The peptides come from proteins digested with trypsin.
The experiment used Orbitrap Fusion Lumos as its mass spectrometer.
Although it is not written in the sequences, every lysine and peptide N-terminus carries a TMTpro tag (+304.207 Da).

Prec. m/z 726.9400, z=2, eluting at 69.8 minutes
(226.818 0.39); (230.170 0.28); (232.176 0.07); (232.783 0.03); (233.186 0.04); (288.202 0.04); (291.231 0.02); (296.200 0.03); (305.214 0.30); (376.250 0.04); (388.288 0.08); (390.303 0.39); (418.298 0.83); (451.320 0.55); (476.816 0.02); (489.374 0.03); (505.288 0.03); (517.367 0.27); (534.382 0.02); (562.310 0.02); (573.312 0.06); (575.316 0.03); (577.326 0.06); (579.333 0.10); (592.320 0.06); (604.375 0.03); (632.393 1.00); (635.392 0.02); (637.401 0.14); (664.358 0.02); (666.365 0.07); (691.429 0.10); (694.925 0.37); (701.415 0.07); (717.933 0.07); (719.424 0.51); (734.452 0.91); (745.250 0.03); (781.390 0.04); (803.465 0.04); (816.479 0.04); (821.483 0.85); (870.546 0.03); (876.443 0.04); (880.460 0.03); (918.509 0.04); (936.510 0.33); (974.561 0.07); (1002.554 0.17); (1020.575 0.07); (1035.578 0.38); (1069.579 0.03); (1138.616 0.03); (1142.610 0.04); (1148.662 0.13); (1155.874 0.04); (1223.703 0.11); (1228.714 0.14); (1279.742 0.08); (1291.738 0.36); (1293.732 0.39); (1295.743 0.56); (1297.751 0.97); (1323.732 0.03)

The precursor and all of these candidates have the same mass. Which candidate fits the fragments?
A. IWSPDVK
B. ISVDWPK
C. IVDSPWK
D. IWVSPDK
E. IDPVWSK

C.

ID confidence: 0.99
Fragment annotation: 305.21 cleaved tag; 390.30 a1+; 418.30 b1+; 451.32 y1+; 489.37 a2+; 517.37 b2+; 632.39 b3+; 637.40 y2+; 691.43 a4+; 701.42 b4-H2O+; 717.93 p-H2O++; 719.42 b4+; 734.45 y3+; 816.48 b5+; 821.48 y4+; 936.51 y5+; 974.56 a6+; 1002.55 b6+; 1035.58 y6+